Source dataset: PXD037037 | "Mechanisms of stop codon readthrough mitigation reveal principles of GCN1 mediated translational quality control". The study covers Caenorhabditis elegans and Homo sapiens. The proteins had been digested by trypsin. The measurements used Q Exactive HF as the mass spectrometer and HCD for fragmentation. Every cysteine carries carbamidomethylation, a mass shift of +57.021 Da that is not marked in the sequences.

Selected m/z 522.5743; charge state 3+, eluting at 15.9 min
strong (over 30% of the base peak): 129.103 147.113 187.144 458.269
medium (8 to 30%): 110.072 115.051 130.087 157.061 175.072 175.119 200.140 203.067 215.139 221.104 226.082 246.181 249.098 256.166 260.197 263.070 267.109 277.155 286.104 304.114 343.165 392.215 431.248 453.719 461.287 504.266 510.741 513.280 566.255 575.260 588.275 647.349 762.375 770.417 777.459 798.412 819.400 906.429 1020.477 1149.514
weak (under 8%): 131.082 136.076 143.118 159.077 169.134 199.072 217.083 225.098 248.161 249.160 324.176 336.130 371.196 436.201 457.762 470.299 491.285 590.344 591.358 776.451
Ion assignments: 147.113 [y1 +K], 461.287 [y4 +TRG], 647.349 [y6 +GE], 324.176 [y6++], 762.375 [y7 +D], 819.400 [y8 +G], 906.429 [y9 +S], 453.719 [y9++], 1020.477 [y10 +N], 510.741 [y10++], 1149.514 [y11 +E], 575.260 [y11++], 203.067 [b2 +SD], 304.114 [b3 +T], 129.103 [y1-H2O], 130.087 [y1-NH3], 566.255 [y11-H2O++], 286.104 [b3-H2O], 175.072 [a2]
Potential peptides:
  SDTIENSGDGETRGK (prob. 0.99)
Modifications: none
Chemical formula: C60H100N20O29
Calculated monoisotopic mass: 1564.6965 Da
Share of listed intensity explained: 34%
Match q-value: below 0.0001
Protein match: CSD domain-containing protein (cey-4, G5EDV3)
Species: Caenorhabditis elegans
Observed mass: 1564.701 Da
Residues whose order the peaks leave open: S1-D2, G10-E11, T12-G14